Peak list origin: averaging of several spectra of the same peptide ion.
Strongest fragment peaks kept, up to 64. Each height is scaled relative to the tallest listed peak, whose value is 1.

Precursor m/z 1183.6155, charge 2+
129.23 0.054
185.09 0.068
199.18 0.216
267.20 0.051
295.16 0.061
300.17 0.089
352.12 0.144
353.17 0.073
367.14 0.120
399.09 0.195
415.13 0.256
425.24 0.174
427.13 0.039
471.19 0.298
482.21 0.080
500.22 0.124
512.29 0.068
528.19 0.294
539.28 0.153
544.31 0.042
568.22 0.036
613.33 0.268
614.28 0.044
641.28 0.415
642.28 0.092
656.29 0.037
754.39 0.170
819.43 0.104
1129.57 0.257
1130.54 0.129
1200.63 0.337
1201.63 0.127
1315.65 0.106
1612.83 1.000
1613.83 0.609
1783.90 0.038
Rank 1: LLDELGIPAEDAPVDQFTPLGR [0.90]
Explained intensity: 66%
Matched peaks: 199.18 = a2, 425.24 = y4-NH3, 471.19 = b4, 613.33 = a6, 641.28 = b6, 642.28 = b6 isotope, 754.39 = b7, 1129.57 = y10, 1130.54 = y10 isotope, 1200.63 = y11, 1201.63 = y11 isotope, 1315.65 = y12, 1612.83 = y15, 1613.83 = y15 isotope

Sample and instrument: Taxonomy: Zea mays. Precursor fragmentation: HCD. MS2 resolution: low (0.5 m/z tolerance).